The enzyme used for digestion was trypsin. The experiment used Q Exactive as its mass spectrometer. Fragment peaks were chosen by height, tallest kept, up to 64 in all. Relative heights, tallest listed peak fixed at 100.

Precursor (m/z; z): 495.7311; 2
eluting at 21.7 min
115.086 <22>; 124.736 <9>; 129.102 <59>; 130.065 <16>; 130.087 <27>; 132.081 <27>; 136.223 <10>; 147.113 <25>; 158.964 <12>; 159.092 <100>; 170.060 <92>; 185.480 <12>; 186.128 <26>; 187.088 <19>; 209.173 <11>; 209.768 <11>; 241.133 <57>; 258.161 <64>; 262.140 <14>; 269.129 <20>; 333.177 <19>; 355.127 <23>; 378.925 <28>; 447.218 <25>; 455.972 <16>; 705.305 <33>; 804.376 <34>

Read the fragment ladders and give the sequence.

The uncharged mass of the precursor at m/z 495.7311 (2+) is 989.448 Da.

Reading the y ions from the C-terminus, with water plus a proton (19.018) as the start:
y1 147.113: +128.095 = K
y2 262.140: +115.027 = D
y3 333.177: +71.037 = A
y4 447.218: +114.041 = N
y6 705.305: +258.087 = a mass that would fit E + E
y7 804.376: +99.071 = V
Delta (MH+ - last y): 186.08 = W

Partial sequence: WV[258.087]NADK.

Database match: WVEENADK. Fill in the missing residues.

- EE: calculated 258.085, observed 258.087
The whole peptide comes to 989.445 Da, against 989.448 measured.

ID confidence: 99%
Identified fragments:
y1-H2O: 129.102
y1-NH3: 130.087
y1: 147.113
imm. W: 159.092
a2: 258.161
y2: 262.140
y3: 333.177
y4: 447.218
y6: 705.305
y7: 804.376